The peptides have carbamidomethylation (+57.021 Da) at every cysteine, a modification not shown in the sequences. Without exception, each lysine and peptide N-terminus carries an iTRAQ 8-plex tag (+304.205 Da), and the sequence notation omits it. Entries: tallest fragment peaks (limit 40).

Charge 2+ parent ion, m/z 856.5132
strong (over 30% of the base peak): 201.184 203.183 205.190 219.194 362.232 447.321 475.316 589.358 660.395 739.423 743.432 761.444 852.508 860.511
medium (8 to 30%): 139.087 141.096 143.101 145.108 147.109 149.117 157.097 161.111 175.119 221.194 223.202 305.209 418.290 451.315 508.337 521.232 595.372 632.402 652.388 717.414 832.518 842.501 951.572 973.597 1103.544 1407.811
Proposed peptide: GLNATVLSGSGK
Chance of being right: 0.99
Competing matches: -
Formula: C60[13C]14H130N20[15N]2O23; Bond coverage: 11 of 11; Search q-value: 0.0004; Species: Phaeodactylum tricornutum; Measured neutral mass: 1711.012 Da; Residues the ladder does not order: none
Labelled peaks: cleaved tag = 305.209, b1 = 362.232, a2 = 447.321, y1 = 451.315, b2 = 475.316, y2 = 508.337, b3 = 589.358, y3 = 595.372, a4 = 632.402, y4 = 652.388, b4 = 660.395, y5 = 739.423, b5-H2O = 743.432, b5 = 761.444, a6 = 832.518, b6-H2O = 842.501, y6 = 852.508, b6 = 860.511, y7 = 951.572, b7 = 973.597

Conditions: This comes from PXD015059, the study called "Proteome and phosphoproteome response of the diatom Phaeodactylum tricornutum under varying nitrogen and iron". The sample derives from Phaeodactylum tricornutum. Conditions of this sample: material: cells. Proteins were cut into peptides with trypsin. Tandem mass spectra were obtained on LTQ Orbitrap Velos.